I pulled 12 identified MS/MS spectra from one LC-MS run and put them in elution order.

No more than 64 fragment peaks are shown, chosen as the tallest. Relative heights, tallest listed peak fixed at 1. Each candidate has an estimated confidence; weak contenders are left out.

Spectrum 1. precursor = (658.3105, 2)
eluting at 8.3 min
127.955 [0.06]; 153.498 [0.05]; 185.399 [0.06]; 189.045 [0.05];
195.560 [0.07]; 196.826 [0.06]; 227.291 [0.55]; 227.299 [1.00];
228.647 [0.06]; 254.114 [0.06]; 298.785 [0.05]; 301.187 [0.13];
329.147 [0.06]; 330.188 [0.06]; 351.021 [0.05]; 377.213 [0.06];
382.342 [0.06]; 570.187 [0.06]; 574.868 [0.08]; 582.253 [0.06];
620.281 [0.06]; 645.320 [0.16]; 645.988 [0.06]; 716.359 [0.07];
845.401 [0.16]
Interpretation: EAAAQEAGADTPGK
Reliability: highly likely
Protein match: Formin-like protein 1 (FMNL1, O95466)
Location: 1010-1023
Precursor neutral mass: 1314.606 Da
Assigned peaks:
y3: 301.187
y7: 645.320
y8: 716.359
y9: 845.401
b3-H2O: 254.114
b6-H2O: 582.253

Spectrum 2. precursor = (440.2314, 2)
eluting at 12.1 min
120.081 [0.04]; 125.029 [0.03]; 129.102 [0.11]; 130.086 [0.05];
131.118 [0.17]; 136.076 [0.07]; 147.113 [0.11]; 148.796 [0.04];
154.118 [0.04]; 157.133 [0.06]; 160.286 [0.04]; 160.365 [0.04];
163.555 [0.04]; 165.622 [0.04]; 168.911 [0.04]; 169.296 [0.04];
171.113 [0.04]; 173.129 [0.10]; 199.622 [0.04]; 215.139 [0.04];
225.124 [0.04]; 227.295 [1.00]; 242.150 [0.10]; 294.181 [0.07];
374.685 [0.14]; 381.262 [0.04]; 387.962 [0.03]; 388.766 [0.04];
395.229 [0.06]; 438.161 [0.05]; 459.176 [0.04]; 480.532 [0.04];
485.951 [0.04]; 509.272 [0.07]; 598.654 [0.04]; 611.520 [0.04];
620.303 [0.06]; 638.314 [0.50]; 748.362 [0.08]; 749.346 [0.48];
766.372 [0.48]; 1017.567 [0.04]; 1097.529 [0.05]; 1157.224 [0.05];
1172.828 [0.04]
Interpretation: IQENTFK
Reliability: almost certain
Protein match: Macrophage scavenger receptor types I and II (MSR1, P21757)
Location: 201-207
Precursor neutral mass: 878.448 Da
Assigned peaks:
y1: 147.113
y2: 294.181
y3: 395.229
y4: 509.272
y5: 638.314
y6: 766.372
b2: 242.150
y1-H2O: 129.102
y1-NH3: 130.086
y5-H2O: 620.303
y6-H2O: 748.362
y6-NH3: 749.346
y6-H2O++: 374.685
b2-NH3: 225.124
imm F: 120.081

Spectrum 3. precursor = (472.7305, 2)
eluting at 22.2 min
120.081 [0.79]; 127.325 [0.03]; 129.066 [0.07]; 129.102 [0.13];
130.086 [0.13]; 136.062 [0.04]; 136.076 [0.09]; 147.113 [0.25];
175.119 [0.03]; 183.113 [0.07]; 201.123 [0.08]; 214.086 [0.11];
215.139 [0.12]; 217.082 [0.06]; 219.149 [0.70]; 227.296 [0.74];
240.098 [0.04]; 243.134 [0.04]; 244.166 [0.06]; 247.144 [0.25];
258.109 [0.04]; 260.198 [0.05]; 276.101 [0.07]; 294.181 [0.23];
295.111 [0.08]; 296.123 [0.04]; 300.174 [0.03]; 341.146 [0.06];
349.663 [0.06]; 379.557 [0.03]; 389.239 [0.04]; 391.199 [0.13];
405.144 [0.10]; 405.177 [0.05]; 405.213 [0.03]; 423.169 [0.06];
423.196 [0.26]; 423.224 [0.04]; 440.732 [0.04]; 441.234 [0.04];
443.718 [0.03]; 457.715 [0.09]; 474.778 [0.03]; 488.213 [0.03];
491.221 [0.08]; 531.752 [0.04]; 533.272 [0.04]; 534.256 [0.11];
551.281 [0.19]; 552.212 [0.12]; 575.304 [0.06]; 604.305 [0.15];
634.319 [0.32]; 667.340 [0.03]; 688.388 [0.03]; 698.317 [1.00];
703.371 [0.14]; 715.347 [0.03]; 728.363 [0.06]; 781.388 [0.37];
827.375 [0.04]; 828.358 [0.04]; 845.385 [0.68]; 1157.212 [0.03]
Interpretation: VFM[Oxidation]QEFK
Reliability: almost certain
Protein match: Actin-related protein 2/3 complex subunit 2 (ARPC2, O15144)
Location: 180-186
Precursor neutral mass: 943.446 Da
Assigned peaks:
y1: 147.113
y2: 294.181
y3: 423.224
y4: 551.281
y5: 698.317
y5++: 349.663
y6: 845.385
y6++: 423.196
b2: 247.144
y1-H2O: 129.102
y1-NH3: 130.086
y3-H2O: 405.213
y4-H2O: 533.272
y4-NH3: 534.256
y5-CH4SO: 634.319
y5-NH3++: 341.146
y6-CH4SO: 781.388
y6-H2O: 827.375
y6-NH3: 828.358
y6-CH4SO++: 391.199
a2: 219.149
precursor-CH4SO++: 440.732
internal QE-H2O: 240.098
internal QE: 258.109
internal M[Oxidation]Q: 276.101
internal FM[Oxidation]: 295.111
internal M[Oxidation]QE: 405.144
internal QEF: 405.177
internal FM[Oxidation]Q: 423.169
internal FM[Oxidation]QE: 552.212
imm F: 120.081
precursor-CH4SO++ isotope: 441.234

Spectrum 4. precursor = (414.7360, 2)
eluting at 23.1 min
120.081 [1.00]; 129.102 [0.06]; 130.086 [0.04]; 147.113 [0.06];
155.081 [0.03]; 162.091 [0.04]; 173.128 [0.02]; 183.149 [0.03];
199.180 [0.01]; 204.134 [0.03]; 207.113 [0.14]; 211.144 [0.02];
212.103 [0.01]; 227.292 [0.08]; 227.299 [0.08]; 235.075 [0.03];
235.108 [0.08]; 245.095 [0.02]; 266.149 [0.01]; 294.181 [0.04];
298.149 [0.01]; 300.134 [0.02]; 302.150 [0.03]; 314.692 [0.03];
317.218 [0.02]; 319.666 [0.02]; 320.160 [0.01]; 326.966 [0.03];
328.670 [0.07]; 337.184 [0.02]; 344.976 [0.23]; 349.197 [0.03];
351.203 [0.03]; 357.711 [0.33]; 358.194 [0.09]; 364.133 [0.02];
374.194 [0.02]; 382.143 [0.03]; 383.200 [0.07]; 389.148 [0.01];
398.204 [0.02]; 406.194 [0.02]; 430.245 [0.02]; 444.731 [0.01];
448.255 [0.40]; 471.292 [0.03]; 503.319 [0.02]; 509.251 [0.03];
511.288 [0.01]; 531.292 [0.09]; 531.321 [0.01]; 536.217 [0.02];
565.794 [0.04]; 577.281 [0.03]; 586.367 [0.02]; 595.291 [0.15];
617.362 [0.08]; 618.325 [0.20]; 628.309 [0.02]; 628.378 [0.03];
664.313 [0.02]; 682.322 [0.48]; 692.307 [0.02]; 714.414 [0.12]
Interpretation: LPM[Oxidation]PNLK
Reliability: highly likely
Protein match: Methanethiol oxidase (SELENBP1, Q13228)
Location: 63-69
Precursor neutral mass: 827.457 Da
Assigned peaks:
y1: 147.113
y4: 471.292
y5: 618.325
y6++: 358.194
b2: 211.144
y1-H2O: 129.102
y1-NH3: 130.086
a2: 183.149
Probable second peptide in the scan: FSM[Oxidation]PGFK, charge 2, m/z 415.20; its peaks: b2 235.108, y2 294.181, y3 351.203, b3 382.143, y4 448.255, b5 536.217, y5 595.291, y6 682.322

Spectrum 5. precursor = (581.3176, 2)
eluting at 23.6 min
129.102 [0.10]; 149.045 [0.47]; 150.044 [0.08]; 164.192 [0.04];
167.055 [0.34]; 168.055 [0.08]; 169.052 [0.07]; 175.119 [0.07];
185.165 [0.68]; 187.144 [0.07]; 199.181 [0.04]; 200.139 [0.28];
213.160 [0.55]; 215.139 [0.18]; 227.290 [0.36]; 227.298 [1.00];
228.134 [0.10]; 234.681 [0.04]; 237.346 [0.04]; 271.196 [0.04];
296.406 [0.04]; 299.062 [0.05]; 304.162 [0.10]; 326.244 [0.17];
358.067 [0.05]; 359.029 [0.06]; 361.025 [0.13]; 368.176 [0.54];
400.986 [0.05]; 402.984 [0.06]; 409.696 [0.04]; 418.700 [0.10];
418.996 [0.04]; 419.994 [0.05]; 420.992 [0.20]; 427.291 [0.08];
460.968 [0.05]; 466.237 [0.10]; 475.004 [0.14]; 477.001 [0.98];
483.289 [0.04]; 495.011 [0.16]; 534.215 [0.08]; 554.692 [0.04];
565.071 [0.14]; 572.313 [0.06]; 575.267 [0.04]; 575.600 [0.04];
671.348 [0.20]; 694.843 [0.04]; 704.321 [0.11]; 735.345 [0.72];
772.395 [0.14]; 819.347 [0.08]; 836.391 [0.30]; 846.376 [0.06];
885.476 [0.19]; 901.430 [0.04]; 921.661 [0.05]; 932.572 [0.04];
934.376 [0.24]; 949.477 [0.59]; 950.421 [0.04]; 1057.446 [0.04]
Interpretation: VILTPM[Oxidation]TAGSR
Reliability: highly likely
Protein match: Collagen alpha-1(XII) chain (COL12A1, Q99715)
Location: 366-376
Precursor neutral mass: 1160.621 Da
Assigned peaks:
y1: 175.119
y7: 735.345
y7++: 368.176
y8: 836.391
y8++: 418.700
y9: 949.477
b2: 213.160
b3: 326.244
b4: 427.291
y7-CH4SO: 671.348
y8-CH4SO: 772.395
y8-H2O++: 409.696
y9-CH4SO: 885.476
y9-H2O++: 466.237
a2: 185.165
precursor-H2O++: 572.313
Probable second peptide in the scan: NLDDGIDDER, charge 2, m/z 581.25; its peaks: b2 228.134, y2 304.162, y4 534.215, y6 704.321, y7 819.347, y8 934.376

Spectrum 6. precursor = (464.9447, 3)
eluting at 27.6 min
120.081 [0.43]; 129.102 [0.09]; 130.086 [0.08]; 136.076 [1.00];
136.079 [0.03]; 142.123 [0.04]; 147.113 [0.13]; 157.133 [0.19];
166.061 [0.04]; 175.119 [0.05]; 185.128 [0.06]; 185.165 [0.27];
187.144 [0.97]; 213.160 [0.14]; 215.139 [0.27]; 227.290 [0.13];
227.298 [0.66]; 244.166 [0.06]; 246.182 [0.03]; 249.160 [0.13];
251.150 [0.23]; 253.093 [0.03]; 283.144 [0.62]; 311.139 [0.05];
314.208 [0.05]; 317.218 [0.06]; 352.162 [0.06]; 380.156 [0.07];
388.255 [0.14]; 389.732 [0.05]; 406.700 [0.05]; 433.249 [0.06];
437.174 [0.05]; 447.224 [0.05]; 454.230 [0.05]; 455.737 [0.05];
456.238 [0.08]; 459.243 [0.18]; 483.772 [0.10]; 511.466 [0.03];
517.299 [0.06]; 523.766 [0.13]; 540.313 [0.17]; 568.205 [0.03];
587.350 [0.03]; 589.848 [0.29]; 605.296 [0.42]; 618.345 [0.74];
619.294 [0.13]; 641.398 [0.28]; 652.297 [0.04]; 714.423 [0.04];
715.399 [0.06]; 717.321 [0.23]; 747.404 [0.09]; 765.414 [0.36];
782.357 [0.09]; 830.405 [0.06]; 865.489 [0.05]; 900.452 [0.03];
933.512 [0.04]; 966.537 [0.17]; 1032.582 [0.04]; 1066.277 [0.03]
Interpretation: TIVITSHPGQIVK
Reliability: almost certain
Protein match: DnaJ homolog subfamily A member 1 (DNAJA1, P31689)
Location: 284-296
Precursor neutral mass: 1391.812 Da
Assigned peaks:
y1: 147.113
y2: 246.182
y4++: 244.166
y6: 641.398
y7++: 389.732
y8: 865.489
y8++: 433.249
y9: 966.537
y9++: 483.772
y10++: 540.313
y11++: 589.848
b2: 215.139
b3: 314.208
y1-H2O: 129.102
y1-NH3: 130.086
a2: 187.144

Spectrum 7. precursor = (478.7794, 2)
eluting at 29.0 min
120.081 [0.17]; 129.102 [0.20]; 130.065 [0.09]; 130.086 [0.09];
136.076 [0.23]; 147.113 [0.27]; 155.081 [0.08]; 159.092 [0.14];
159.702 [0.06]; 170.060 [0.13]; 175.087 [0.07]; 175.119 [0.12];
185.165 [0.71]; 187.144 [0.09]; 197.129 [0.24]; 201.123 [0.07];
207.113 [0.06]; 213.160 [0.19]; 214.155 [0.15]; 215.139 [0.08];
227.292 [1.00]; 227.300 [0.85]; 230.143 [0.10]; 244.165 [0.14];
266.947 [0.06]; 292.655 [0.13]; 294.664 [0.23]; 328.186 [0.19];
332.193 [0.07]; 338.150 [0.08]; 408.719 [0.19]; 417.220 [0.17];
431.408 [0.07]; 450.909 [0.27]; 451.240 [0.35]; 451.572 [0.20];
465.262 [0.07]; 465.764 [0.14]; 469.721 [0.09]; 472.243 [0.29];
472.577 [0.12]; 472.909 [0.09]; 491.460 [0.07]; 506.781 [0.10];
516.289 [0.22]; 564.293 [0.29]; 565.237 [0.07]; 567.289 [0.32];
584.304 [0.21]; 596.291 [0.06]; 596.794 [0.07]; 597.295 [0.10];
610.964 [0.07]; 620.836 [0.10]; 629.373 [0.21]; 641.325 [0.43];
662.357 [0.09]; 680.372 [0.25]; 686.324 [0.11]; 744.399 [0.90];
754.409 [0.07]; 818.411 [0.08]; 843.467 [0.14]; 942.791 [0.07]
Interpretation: LVDLVNQR
Reliability: almost certain
Protein match: [F-actin]-monooxygenase MICAL1 (MICAL1, Q8TDZ2)
Location: 1037-1044
Precursor neutral mass: 955.544 Da
Assigned peaks:
y1: 175.119
y3: 417.220
y4: 516.289
y5: 629.373
y6: 744.399
y7: 843.467
b2: 213.160
b3: 328.186
a2: 185.165
Probable second peptide in the scan: STHGLAILGPENPK, charge 3, m/z 478.60; its peaks: y1 147.113, y2 244.165, b6 567.289, y5 584.304, y6 641.325, b7 680.372, y7 754.409

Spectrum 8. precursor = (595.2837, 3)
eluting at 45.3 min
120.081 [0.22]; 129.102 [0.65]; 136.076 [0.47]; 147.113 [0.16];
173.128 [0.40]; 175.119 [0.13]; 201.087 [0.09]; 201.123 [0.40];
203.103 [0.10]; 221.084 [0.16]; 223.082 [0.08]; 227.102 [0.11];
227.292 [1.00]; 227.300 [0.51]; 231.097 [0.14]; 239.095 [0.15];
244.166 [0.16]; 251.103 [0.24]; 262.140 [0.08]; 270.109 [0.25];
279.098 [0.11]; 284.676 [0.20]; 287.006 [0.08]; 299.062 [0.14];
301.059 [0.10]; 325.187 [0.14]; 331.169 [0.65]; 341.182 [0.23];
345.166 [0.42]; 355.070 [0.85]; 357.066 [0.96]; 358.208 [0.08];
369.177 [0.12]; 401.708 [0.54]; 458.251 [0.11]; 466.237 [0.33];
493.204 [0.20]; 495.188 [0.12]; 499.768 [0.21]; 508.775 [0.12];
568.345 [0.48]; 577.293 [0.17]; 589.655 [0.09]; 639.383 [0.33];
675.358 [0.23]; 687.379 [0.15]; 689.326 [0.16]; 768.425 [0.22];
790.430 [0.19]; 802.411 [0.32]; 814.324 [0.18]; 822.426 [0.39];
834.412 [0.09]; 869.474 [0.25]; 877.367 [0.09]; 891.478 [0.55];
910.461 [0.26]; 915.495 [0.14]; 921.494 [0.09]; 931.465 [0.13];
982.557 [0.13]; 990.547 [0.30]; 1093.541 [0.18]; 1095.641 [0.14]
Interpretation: SM[Oxidation]LEVNYPM[Oxidation]ENGIVR
Reliability: highly likely
Protein match: Actin-related protein 2 (ACTR2, P61160)
Location: 66-80
Precursor neutral mass: 1782.829 Da
Assigned peaks:
y1: 175.119
y6: 687.379
y7: 834.412
y8: 931.465
y8++: 466.237
imm Y: 136.076

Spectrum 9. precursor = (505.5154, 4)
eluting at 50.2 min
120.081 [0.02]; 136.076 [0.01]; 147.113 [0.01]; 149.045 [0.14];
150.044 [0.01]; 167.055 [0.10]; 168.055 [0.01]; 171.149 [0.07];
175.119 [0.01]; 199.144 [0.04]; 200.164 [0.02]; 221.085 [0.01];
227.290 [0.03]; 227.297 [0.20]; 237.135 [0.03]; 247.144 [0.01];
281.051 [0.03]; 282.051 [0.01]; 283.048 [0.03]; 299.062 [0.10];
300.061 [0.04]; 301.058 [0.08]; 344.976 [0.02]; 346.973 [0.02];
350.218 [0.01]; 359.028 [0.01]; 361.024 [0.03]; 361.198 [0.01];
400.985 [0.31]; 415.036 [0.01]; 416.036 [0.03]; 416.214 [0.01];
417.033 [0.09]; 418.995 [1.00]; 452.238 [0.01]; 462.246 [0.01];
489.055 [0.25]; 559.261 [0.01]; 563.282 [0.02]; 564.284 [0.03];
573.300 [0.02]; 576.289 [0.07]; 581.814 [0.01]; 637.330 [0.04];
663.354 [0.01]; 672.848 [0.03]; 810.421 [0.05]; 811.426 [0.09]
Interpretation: VHLLSTDHLEQAVNTWR
Reliability: highly likely
Protein match: Hemicentin-1 (HMCN1, Q96RW7)
Location: 221-237
Precursor neutral mass: 2018.032 Da
Assigned peaks:
y1: 175.119
y2: 361.198
y3: 462.246
y4: 576.289
b2: 237.135
b3: 350.218
b8++: 452.238
b10++: 573.300
b11++: 637.330
b12++: 672.848
y4-NH3: 559.261

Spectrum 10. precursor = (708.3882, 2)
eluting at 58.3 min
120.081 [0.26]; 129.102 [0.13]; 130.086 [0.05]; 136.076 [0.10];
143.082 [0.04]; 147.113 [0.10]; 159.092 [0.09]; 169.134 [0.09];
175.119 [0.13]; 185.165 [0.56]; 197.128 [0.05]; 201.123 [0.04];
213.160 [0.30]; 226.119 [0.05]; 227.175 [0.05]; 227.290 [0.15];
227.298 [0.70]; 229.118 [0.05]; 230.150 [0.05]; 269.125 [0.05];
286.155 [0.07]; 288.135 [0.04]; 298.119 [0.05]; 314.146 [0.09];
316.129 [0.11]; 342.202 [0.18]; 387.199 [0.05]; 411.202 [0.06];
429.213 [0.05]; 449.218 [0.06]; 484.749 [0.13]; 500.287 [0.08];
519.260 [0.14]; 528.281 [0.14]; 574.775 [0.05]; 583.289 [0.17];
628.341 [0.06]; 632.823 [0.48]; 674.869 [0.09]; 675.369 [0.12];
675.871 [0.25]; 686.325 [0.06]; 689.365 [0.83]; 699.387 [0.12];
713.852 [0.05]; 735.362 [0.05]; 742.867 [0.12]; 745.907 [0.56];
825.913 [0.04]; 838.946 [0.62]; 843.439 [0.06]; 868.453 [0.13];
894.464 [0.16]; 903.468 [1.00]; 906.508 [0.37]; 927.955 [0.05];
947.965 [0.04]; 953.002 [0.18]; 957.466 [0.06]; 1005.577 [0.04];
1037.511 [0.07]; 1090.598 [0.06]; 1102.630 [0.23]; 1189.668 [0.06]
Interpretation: AAGNPVPVITWYK
Reliability: highly likely
Protein match: Hemicentin-1 (HMCN1, Q96RW7)
Location: 1944-1956
Precursor neutral mass: 1414.762 Da
Assigned peaks:
y1: 147.113
y7: 906.508
y8: 1005.577
y9: 1102.630
b2: 143.082
b4: 314.146
b5: 411.202
y1-H2O: 129.102
y1-NH3: 130.086
y11-H2O++: 628.341
b8-NH3: 689.365
precursor-H2O++: 699.387
internal GNP: 269.125
internal VITW: 500.287
imm Y: 136.076
imm W: 159.092

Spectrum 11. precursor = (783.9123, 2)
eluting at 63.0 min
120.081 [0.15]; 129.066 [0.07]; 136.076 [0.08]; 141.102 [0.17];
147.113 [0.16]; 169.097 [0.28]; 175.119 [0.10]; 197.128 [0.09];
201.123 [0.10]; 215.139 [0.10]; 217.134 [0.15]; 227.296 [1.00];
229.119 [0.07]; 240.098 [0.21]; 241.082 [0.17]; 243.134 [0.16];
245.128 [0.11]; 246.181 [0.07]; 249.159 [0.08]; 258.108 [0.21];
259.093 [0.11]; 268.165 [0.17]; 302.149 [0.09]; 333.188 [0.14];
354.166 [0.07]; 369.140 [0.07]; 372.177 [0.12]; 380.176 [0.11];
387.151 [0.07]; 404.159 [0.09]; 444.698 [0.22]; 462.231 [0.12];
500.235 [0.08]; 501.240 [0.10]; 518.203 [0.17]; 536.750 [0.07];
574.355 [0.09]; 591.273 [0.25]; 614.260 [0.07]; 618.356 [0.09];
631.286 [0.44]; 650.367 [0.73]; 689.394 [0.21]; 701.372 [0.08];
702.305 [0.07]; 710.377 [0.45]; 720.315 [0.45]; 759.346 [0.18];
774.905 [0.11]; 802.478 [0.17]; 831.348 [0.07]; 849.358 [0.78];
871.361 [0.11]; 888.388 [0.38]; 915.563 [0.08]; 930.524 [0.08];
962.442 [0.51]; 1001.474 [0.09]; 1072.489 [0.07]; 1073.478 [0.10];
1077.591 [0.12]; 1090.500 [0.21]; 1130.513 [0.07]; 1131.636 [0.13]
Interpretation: FPSGTFEQVSQLVK
Reliability: highly likely
Protein match: Vitamin D-binding protein (GC, P02774)
Location: 52-65
Precursor neutral mass: 1565.810 Da
Assigned peaks:
y1: 147.113
y2: 246.181
y5: 574.355
y8: 930.524
y9: 1077.591
y13++: 710.377
b2: 245.128
y13-H2O++: 701.372
a2: 217.134
precursor-H2O++: 774.905
imm F: 120.081
Probable second peptide in the scan: M[Oxidation]QQNIQELEEQLEEEESAR, charge 3, m/z 783.69; its peaks: y1 175.119, y3 333.188, b3 404.159, y4 462.231, b4 518.203, y5 591.273, b5 631.286, y6 720.315, b6 759.346, y7 849.358, b7 888.388, y8 962.442, b8 1001.474, y9 1090.500, b9 1130.513

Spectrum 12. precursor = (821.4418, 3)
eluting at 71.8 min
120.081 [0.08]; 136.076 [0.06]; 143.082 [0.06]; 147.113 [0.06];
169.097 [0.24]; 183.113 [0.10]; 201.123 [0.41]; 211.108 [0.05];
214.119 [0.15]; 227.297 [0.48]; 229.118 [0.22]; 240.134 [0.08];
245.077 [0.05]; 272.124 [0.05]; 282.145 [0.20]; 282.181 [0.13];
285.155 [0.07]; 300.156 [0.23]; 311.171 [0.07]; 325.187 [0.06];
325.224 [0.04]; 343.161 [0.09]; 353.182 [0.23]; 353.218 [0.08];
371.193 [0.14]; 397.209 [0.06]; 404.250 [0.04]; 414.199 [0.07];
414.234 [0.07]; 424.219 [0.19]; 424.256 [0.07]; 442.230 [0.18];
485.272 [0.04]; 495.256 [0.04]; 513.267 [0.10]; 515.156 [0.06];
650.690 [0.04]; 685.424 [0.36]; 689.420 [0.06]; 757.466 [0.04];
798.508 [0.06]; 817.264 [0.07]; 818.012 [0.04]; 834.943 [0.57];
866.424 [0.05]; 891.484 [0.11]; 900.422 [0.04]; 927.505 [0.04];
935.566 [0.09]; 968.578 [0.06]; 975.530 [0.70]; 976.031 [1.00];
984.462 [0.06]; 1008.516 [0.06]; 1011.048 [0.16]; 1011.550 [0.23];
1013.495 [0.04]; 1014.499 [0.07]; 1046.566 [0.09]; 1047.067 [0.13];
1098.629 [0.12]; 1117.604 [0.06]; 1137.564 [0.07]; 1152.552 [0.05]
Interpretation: EVAAAAPALPFYYYHIPALTGVK
Reliability: almost certain
Protein match: N-acetylneuraminate lyase (NPL, Q9BXD5)
Location: 130-152
Precursor neutral mass: 2461.304 Da
Assigned peaks:
y1: 147.113
y4: 404.250
y7: 685.424
y8: 798.508
y9: 935.566
y10: 1098.629
y14++: 834.943
y17++: 975.530
y18++: 1011.048
y19++: 1046.566
y21++: 1117.604
b2: 229.118
b3: 300.156
b4: 371.193
b5: 442.230
b6: 513.267
b2-H2O: 211.108
b3-H2O: 282.145
b4-H2O: 353.182
b5-H2O: 424.219
b6-H2O: 495.256
a2: 201.123
a5: 414.234
a6: 485.272
internal AA: 143.082
internal AP: 169.097
internal AAA: 214.119
internal AAP: 240.134
internal PAL: 282.181
internal AAAA: 285.155
internal AAAP: 311.171
internal APAL: 353.218
imm F: 120.081
imm Y: 136.076
y17++ isotope: 976.031
y18++ isotope: 1011.550
y19++ isotope: 1047.067

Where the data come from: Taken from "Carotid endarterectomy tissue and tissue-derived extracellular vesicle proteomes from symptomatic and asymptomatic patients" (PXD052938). Species of origin: Homo sapiens. Proteolysis was carried out with trypsin. Tandem mass spectra were obtained on Orbitrap Exploris 480 by means of HCD fragmentation.